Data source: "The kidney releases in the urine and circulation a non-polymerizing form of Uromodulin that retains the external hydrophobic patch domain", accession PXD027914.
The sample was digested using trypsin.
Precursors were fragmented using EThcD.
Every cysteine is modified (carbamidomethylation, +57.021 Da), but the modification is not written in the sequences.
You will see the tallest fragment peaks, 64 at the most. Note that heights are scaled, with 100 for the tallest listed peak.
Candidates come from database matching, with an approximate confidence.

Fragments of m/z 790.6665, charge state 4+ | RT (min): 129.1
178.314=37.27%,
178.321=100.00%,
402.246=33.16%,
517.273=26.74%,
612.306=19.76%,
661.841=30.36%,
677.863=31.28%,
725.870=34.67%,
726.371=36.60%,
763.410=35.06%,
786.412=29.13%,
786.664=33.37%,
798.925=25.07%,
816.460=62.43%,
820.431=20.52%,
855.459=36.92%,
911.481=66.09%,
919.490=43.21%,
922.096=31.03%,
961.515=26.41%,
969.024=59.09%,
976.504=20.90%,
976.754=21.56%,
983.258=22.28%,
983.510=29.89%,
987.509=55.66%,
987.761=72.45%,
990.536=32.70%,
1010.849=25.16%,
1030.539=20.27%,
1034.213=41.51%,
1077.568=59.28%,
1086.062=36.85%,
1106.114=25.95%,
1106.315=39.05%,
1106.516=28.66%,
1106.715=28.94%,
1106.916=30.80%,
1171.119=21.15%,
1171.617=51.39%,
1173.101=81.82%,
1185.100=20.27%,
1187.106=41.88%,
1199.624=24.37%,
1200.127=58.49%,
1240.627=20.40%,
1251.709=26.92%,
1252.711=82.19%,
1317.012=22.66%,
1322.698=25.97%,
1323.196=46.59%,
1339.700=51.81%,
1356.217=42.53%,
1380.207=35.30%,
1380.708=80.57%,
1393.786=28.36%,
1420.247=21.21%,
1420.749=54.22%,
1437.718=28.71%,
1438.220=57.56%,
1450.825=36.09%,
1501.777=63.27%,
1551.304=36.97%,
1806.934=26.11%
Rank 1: LRDDFVGIGSYVQPLEMGPPVGRPIQYR
How sure: firm
Alternatives: nothing close
Mods: none
Monoisotopic mass: 3158.6335 Da
Intensity explained: 59%
Bonds covered: 17 of 27
Precursor neutral mass: 3158.637 Da
Stretches of unproven order: F5-V6, I8-G9, L15-E16, M17-G22, R23-I25
Assignments: 402.25 (c3); 517.27 (c4); 612.31 (b11²⁺); 661.84 (b12²⁺); 677.86 (z12²⁺); 725.87 (b13²⁺); 726.37 (b13²⁺ isotope); 763.41 (c6); 786.41 (y21³⁺); 798.93 (z14²⁺); 816.46 (z6); 820.43 (c7); 855.46 (y15²⁺); 911.48 (z16²⁺); 919.49 (y16²⁺); 969.02 (y17²⁺); 990.54 (c9); 1010.85 (z27³⁺); 1077.57 (c10); 1086.06 (z19²⁺); 1171.12 (z21²⁺); 1171.62 (z21²⁺ isotope); 1173.10 (c22²⁺); 1199.62 (z22²⁺); 1200.13 (z22²⁺ isotope); 1240.63 (c11); 1339.70 (c12); 1356.22 (c25²⁺); 1380.21 (z25²⁺); 1380.71 (z25²⁺ isotope); 1420.25 (c26²⁺); 1420.75 (c26²⁺ isotope); 1437.72 (z26²⁺); 1438.22 (z26²⁺ isotope); 1501.78 (c27²⁺); 1806.93 (c16)